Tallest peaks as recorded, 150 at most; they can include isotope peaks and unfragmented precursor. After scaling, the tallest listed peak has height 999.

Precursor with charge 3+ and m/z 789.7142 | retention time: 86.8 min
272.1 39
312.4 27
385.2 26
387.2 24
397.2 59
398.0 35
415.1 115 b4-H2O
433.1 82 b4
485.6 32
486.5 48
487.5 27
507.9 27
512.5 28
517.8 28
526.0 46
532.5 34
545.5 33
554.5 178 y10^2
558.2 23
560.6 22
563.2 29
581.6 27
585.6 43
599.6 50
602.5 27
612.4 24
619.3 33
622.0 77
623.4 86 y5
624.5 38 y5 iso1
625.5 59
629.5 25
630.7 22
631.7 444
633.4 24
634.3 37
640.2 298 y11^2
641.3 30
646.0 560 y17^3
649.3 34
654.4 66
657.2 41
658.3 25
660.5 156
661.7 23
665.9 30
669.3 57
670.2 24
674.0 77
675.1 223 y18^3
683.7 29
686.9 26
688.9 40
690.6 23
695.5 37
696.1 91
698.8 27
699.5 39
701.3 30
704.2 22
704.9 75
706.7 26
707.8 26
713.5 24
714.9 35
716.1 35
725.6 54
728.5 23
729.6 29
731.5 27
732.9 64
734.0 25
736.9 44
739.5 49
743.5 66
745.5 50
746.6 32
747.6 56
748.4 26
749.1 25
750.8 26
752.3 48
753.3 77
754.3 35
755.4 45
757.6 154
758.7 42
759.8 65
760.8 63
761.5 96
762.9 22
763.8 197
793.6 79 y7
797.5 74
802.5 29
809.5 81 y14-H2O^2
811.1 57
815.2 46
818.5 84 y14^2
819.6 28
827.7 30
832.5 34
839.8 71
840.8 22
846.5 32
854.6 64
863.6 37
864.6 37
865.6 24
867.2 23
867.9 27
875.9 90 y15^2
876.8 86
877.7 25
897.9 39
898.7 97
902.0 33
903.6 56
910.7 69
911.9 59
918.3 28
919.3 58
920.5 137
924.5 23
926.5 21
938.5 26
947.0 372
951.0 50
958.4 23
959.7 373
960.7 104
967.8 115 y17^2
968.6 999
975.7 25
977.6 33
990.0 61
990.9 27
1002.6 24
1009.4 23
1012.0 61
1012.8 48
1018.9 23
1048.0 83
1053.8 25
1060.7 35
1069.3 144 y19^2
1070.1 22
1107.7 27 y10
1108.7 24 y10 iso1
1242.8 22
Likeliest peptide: ETDSPSDDLEK(carb)GWAGLHTIPR - highly likely
Modified residues: carbamylation on K11
Chemical formula: C101H155N29O37
Monoisotopic mass: 2366.1139 Da
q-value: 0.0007
Observed mass: 2366.121 Da
Stretches of unproven order: E1-T2, P5-S6, D8-E10, G12-A14, G15-L16, H17-R21

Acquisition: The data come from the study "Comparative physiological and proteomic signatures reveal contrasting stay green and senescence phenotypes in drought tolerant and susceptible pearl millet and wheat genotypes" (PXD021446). The study covers Triticum aestivum and [Pennisetum] glaucum subsp. monodii. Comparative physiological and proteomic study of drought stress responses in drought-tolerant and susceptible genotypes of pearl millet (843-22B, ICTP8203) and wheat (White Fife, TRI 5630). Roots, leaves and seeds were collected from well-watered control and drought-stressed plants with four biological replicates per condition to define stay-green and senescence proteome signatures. Sample details: extract: total protein, SDS-PAGE pre-fractionated, in-gel tryptic digest. The digest was prepared with trypsin. Spectra from LTQ Orbitrap Elite, fragmentation method CID. Low-resolution MS/MS; allow 0.5 m/z on fragment masses.